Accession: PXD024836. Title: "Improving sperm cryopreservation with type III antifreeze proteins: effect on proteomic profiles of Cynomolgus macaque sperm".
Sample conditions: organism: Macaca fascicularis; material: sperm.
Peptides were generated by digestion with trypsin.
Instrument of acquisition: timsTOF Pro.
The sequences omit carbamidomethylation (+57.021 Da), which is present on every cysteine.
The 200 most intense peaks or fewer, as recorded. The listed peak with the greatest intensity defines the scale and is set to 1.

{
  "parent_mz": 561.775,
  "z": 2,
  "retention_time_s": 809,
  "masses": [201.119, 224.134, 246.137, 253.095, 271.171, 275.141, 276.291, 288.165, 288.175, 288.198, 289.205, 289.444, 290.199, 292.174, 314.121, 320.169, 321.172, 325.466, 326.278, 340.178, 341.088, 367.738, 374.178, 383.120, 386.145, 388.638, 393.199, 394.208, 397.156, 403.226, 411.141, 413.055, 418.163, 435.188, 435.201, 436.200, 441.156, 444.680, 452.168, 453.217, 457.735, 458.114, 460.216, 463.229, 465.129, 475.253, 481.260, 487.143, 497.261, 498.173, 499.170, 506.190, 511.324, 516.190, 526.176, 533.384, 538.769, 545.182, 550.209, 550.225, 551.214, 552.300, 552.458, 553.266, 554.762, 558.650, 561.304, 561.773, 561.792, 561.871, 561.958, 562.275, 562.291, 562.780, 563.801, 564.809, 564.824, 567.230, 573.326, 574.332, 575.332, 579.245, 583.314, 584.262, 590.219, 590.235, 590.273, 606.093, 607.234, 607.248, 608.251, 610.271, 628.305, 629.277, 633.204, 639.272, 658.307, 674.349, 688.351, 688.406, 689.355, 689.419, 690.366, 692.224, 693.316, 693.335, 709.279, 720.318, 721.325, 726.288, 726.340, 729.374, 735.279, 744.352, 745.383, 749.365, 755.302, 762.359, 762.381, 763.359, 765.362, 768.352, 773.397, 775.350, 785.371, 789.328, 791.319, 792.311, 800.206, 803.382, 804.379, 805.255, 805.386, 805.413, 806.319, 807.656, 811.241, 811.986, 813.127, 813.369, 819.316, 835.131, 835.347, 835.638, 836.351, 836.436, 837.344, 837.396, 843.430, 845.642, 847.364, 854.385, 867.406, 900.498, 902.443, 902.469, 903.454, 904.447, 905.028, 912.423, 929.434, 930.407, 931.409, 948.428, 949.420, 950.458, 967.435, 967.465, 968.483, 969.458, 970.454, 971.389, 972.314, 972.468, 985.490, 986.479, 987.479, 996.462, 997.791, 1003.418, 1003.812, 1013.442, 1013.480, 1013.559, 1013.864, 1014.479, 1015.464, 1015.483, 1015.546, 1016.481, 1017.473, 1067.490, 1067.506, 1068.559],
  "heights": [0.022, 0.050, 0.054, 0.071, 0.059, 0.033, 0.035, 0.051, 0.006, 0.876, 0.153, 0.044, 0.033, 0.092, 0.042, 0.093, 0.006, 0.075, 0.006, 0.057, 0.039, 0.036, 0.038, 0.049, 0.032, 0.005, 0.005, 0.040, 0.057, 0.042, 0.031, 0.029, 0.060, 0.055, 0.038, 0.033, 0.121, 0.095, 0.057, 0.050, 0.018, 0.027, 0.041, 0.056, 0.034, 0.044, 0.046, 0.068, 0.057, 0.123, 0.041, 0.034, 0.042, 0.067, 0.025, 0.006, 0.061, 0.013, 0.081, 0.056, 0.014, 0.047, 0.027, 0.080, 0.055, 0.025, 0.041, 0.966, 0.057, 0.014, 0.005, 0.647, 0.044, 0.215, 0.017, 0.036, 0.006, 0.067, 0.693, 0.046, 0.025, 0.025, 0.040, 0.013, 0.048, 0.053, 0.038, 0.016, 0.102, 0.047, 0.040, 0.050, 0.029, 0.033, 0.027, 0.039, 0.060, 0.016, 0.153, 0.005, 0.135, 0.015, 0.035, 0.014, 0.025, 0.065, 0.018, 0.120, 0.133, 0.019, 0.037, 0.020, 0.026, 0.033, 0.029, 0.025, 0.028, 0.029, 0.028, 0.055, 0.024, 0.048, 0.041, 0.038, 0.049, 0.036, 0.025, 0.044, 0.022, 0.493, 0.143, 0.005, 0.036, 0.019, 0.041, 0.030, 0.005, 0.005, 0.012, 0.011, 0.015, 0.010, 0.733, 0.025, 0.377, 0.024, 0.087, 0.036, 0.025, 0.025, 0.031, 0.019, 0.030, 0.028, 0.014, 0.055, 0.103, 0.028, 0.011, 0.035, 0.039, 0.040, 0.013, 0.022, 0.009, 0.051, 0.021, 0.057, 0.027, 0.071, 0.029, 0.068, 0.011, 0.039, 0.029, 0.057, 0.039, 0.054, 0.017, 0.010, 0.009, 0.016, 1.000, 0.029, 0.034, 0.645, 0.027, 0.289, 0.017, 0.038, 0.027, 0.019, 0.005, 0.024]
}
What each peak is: 288.198 -> y2, 403.226 -> y3, 573.326 -> y5, 688.351 -> y6, 803.382 -> y7, 902.469 -> y8, 985.490 -> y9, 320.169 -> b3, 435.201 -> b4, 550.225 -> b5, 607.248 -> b6, 720.318 -> b7, 835.347 -> b8, 948.428 -> b9, 271.171 -> y2-NH3, 785.371 -> y7-H2O, 967.465 -> y9-H2O, 930.407 -> b9-H2O, 292.174 -> a3, 579.245 -> a6, 553.266 -> parent-NH3++, 561.773 -> parent++, 321.172 -> b3 13C, 574.332 -> y5 13C, 575.332 -> y5 13C2, 689.355 -> y6 13C, 804.379 -> y7 13C, 805.386 -> y7 13C2, 836.351 -> b8 13C, 931.409 -> b9-H2O 13C
Best hit: HT[Dehydrated]VDDGLDIR
Confidence: likely
Could also be: HTVD[Dehydrated]DGLDIR - unlikely
The peaks do not settle the modification site.
Neutral mass: 1121.535 Da